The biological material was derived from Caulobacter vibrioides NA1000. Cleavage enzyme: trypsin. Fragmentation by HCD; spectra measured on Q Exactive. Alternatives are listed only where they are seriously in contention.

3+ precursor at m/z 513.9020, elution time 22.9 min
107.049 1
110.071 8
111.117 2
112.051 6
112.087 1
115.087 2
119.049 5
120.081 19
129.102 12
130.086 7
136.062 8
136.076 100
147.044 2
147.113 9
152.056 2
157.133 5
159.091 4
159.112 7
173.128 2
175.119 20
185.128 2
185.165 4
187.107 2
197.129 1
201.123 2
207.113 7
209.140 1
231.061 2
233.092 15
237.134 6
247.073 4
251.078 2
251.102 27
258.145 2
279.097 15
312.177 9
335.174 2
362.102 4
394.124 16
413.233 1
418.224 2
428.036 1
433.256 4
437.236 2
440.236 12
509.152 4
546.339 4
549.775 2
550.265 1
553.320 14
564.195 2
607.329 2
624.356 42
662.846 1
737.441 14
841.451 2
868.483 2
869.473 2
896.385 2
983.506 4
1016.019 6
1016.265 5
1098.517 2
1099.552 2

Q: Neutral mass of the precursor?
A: The m/z less the proton mass (1.00728), all multiplied by 3, is 1538.684 Da.

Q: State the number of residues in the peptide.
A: A total of 12 residues.

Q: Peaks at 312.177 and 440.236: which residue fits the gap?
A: Measured gap 128.059 versus residue mass 128.059: a match to glutamine (Q).

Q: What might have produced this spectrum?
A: YDYDDMIALQHR
Confidence in the match: very strong
Next best: n/a

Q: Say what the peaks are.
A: {"imm Y": 136.076, "y5": 624.356, "a2": 251.102, "y1": 175.119, "internal-DYD": 394.124, "b2": 279.097, "y4": 553.320, "y6": 737.441, "y3": 440.236, "y2": 312.177, "imm H": 110.071, "internal-IA-CO": 157.133, "internal-DDM": 362.102, "internal-DYDD": 509.152, "y8": 983.506, "internal-DM": 247.073, "y5-NH3": 607.329, "y7": 868.483, "internal-DD": 231.061, "y9++": 549.775, "internal-IA": 185.128, "imm R-NH3": 112.087}
Apparently also in the isolation window: HVPVLVSEDMVGMK, 3+, precursor 514.27. Ions: y1 147.113, b2 237.134, y3 335.174, b4 433.256, b5 546.339, y8 896.385